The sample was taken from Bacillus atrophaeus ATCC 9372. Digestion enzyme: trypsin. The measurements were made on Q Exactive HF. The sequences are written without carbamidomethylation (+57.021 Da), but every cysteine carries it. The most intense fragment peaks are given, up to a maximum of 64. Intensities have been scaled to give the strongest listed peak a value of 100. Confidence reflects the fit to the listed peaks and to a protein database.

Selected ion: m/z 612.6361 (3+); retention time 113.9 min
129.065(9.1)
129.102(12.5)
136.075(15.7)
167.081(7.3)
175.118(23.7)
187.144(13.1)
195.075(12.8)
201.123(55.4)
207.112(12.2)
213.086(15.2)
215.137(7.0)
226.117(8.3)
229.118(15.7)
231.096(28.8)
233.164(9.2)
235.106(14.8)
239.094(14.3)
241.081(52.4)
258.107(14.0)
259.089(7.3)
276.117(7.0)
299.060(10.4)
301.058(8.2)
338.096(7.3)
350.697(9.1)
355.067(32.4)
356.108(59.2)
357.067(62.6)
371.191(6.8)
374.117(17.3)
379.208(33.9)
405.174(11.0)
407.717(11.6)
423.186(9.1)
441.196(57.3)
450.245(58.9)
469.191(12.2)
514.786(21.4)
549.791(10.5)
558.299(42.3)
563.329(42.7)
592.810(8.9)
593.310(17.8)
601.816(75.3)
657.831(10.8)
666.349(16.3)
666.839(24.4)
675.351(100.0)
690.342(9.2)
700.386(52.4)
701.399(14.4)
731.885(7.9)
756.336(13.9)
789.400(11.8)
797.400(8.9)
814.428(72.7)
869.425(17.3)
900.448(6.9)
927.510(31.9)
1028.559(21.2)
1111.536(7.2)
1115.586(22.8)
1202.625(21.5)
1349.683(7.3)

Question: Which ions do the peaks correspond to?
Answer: y1 175.118 | y3 379.208 | y4 450.245 | y5 563.329 | y6 700.386 | y6(2+) 350.697 | y7 814.428 | y7(2+) 407.717 | y8 927.510 | y9 1028.559 | y9(2+) 514.786 | y10 1115.586 | y10(2+) 558.299 | y11 1202.625 | y11(2+) 601.816 | y12 1349.683 | y12(2+) 675.351 | y13(2+) 731.885 | y14(2+) 789.400 | b2 259.089 | b3 374.117 | y7-NH3 797.400 | y10-NH3(2+) 549.791 | y11-H2O(2+) 592.810 | y12-H2O(2+) 666.349 | y12-NH3(2+) 666.839 | b2-H2O 241.081 | b3-H2O 356.108 | b4-H2O 469.191 | a2 231.096 | int. AG 129.065 | int. TL-CO 187.144 | int. DI-CO 201.123 | int. FS-CO 207.112 | int. TL 215.137 | int. DI 229.118 | int. FS 235.106 | int. SST-H2O 258.107 | int. SST 276.117 | int. FSST 423.186

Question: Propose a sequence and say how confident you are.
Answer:
* EEDIFSSTLNHLAGFR | firm

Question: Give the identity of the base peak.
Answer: The identity of the m/z 675.351 peak is y12(2+): the last 12 residues (FSSTLNHLAGFR), charge 2+.

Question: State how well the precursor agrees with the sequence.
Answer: Theoretical m/z 612.6356; mass error +0.8 ppm.

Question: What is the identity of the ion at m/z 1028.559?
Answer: The peak at m/z 1028.559 belongs to y9, i.e. the last 9 residues (TLNHLAGFR), charge 1+.